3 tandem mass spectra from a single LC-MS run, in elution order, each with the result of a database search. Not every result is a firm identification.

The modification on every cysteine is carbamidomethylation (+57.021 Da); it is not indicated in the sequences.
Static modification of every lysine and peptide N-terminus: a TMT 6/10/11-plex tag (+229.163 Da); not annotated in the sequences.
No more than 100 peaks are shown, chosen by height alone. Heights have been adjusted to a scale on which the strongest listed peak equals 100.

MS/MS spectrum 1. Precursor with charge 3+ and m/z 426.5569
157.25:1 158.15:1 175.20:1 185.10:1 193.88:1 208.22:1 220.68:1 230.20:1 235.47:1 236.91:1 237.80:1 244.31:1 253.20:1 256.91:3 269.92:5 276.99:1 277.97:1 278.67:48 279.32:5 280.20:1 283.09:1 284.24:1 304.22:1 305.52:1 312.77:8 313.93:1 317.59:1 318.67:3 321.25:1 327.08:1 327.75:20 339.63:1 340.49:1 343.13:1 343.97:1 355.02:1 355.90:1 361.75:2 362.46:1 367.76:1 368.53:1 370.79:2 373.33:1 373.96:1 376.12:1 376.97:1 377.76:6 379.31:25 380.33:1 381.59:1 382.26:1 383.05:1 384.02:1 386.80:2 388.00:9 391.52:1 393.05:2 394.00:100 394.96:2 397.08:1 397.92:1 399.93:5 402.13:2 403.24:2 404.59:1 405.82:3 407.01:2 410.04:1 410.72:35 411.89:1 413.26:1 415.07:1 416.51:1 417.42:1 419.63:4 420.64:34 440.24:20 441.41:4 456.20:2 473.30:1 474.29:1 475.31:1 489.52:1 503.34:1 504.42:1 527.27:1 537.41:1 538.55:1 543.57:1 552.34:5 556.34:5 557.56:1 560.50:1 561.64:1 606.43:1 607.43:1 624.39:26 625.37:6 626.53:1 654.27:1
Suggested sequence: RTS[+79.9663]PSPPAR 0.85
Precursor mass error: -0.2 ppm; Organism: Mus musculus; Residues whose order the peaks leave open: R1-S3, P4-S5, P6-A8
Assignments:
y4+	440.24
y6+	624.39
y6++	312.77
b8++	552.34
y7-NH3++	388.00
b3-H3PO4+	556.34
b3-H3PO4++	278.67
b5-H2O++	410.72
precursor-H3PO4+++	394.00
precursor-H2O+++	420.64
y4+ isotope	441.41
y6+ isotope	625.37

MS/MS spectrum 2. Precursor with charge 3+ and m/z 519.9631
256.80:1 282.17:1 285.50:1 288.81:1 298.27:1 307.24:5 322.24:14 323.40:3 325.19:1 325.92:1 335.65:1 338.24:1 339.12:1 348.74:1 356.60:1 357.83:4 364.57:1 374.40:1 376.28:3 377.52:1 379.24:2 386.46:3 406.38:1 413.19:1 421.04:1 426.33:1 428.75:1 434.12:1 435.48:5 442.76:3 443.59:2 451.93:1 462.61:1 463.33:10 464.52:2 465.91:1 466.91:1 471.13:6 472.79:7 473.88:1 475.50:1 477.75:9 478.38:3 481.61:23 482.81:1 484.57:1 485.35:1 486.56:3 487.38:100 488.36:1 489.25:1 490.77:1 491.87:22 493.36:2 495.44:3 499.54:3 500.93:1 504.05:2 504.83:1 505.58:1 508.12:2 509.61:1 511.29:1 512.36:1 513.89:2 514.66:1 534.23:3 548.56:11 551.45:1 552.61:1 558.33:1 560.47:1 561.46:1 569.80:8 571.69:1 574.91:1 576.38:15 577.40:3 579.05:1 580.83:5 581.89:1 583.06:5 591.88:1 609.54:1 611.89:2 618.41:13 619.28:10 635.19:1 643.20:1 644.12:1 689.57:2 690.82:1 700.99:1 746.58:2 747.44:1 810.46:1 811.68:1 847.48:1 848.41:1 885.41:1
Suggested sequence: RGTS[+79.9663]TGIISK 0.70; alternatively RGT[+79.9663]STGIISK 0.25
Organism: Mus musculus
Assignments, taking the likeliest candidate:
y1+	376.28
y2+	463.33
y3+	576.38
y4+	689.57
y5+	746.58
b6++	435.48
b7++	491.87
b8++	548.56
b4-H3PO4++	307.24
b5-H3PO4++	357.83
b7-H3PO4++	442.76
b8-H3PO4++	499.54
precursor-H3PO4+++	487.38
y2+ isotope	464.52
y3+ isotope	577.40
y5+ isotope	747.44

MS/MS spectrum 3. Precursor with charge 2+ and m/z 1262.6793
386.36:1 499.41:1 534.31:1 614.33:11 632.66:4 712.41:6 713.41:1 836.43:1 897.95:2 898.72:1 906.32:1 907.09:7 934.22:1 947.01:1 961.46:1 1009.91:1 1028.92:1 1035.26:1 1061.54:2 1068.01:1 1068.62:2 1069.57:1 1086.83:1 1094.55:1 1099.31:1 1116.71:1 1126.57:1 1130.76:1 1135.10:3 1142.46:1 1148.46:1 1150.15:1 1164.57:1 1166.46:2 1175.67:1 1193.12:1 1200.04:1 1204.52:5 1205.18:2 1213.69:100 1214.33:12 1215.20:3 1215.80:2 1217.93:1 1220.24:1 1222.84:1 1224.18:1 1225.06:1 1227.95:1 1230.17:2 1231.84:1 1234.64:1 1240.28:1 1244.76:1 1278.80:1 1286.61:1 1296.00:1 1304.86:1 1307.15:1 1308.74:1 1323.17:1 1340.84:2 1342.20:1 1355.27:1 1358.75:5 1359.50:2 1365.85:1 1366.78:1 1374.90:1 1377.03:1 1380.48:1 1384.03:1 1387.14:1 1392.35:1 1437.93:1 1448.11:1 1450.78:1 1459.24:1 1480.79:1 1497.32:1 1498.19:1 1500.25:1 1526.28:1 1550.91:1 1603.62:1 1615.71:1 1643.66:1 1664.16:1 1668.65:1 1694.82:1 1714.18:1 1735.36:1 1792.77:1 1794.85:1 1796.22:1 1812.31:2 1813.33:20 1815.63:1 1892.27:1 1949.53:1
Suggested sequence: S[+79.9663]LSDPKPLSPTAEESAK 0.60; alternatively SLS[+79.9663]DPKPLSPTAEESAK 0.25
Organism: Mus musculus
Assignments, taking the likeliest candidate:
y13+	1813.33
y13++	907.09
b4+	712.41
b3-H3PO4+	499.41
b4-H3PO4+	614.33
b6-H3PO4+	1068.62
b8-H3PO4+	1278.80
b9-H3PO4+	1365.85
precursor-H3PO4++	1213.69
b4+ isotope	713.41
b6-H3PO4+ isotope	1069.57

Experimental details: This sample is of Mus musculus origin. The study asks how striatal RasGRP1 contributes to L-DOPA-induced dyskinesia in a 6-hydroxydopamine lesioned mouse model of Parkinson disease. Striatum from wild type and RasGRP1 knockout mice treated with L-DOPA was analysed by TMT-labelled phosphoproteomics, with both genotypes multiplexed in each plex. Proteolytic enzyme: trypsin. Peptides were fragmented with CID and the spectra were recorded on Orbitrap Fusion. Low-resolution MS/MS; allow 0.5 m/z on fragment masses.